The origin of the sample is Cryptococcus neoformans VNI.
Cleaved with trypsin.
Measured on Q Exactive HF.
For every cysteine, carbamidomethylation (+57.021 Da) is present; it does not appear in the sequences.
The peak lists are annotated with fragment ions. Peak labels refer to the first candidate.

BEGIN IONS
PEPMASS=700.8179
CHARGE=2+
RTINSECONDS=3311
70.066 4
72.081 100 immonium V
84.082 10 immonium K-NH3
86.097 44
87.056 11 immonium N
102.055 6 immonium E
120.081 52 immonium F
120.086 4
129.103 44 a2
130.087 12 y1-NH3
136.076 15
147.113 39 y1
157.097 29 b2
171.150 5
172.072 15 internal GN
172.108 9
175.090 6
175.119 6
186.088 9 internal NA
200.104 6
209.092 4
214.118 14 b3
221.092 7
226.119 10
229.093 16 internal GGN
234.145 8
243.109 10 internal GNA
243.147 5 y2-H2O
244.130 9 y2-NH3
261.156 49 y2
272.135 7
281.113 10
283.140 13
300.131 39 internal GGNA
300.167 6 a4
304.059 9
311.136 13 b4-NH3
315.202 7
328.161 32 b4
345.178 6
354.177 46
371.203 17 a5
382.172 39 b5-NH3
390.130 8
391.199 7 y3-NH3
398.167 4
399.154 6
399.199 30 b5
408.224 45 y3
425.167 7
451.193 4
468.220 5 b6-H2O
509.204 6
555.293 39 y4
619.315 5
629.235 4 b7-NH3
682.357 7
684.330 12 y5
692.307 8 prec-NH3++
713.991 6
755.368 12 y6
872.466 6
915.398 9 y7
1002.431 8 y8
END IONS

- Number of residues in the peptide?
  Length: 13 residues.

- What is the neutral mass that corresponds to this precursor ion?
  The value is 1399.621 Da, the product of (m/z − 1.00728) and 2.

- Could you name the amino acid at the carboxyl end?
  Lysine (K).

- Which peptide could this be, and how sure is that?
  VGGNASCAEFFNK (99%)

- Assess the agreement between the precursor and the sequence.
  Referenced to the computed m/z of 700.8168, the error is +1.6 ppm.

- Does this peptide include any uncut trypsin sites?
  Missed cleavages: none.

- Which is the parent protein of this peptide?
  ADP-ribosylation factor GTPase-activating protein 2/3 (CNAG_05314, J9VMB5), residues 79 to 91.